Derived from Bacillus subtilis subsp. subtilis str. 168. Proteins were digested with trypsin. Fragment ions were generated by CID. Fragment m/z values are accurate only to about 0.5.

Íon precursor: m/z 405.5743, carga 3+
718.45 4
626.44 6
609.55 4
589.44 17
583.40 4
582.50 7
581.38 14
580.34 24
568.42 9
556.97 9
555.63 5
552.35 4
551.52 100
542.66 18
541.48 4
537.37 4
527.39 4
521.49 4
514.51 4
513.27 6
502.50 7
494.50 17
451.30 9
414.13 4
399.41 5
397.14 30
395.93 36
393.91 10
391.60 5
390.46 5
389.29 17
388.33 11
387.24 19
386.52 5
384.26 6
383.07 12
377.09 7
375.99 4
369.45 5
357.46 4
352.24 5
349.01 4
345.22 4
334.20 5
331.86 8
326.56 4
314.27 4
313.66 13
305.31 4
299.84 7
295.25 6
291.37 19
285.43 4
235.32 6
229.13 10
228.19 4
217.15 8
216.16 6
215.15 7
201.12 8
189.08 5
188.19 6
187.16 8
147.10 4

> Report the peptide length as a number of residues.
Its length is 10 residues.

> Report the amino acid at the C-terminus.
Lysine, i.e. K.

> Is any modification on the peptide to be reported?
None.

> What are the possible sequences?
INRLESLIEK
Confidence in the match: 0.99

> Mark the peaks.
147.10: y1, 228.19: b2, 313.66: b5^2+, 389.29: y3, 390.46: y3 M+1, 494.50: y8^2+, 551.52: y9^2+, 589.44: y5, 626.44: b5, 718.45: y6

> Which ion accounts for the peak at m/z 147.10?
The peak at m/z 147.10 belongs to y1, i.e. the last residue (K), charge 1+.

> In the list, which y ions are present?
y1, y3, y5, y6, y8 and y9.

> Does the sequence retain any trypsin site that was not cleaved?
1; cleavage was missed after R3.